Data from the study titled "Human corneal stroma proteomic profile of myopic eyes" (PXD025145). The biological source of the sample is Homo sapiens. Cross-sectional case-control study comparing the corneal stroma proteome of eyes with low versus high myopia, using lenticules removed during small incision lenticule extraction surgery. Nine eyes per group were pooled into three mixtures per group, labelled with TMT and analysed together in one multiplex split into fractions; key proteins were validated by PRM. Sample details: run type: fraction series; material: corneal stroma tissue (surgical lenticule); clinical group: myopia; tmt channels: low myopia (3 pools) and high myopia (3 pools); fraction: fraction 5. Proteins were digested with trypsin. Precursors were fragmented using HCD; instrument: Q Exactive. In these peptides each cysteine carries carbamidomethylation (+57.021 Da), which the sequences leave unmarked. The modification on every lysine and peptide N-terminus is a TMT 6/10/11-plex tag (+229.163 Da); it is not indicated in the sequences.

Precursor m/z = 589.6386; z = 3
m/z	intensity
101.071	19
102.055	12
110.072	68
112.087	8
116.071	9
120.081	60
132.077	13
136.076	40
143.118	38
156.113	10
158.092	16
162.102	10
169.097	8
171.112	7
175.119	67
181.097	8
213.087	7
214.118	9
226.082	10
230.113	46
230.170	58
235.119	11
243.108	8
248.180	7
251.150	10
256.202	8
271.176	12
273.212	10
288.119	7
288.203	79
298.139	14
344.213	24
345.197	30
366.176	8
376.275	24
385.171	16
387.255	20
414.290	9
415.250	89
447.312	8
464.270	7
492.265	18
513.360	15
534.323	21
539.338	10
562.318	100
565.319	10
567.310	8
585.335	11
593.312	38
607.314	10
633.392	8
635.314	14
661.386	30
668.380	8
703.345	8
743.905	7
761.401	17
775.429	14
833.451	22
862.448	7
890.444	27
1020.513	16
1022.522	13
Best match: NAFVNQPTADLHPN
Conf.: uncertain, 60%
Neutral mass: 1765.894 Da
Labelled peaks: b3 = 562.318 | b2 = 415.250 | immonium H = 110.072 | immonium F = 120.081 | whole tag = 230.170 | y2 = 230.113 | b4 = 661.386 | b1 = 344.213 | a3 = 534.323 | a2 = 387.255 | immonium Q = 101.071 | internal-PTAD = 385.171 | internal-PTADLH = 635.314 | b5 = 775.429 | internal-DLH = 366.176 | a4 = 633.392 | y13-18(2+) = 703.345 | internal-TAD = 288.119 | y2-17 = 213.087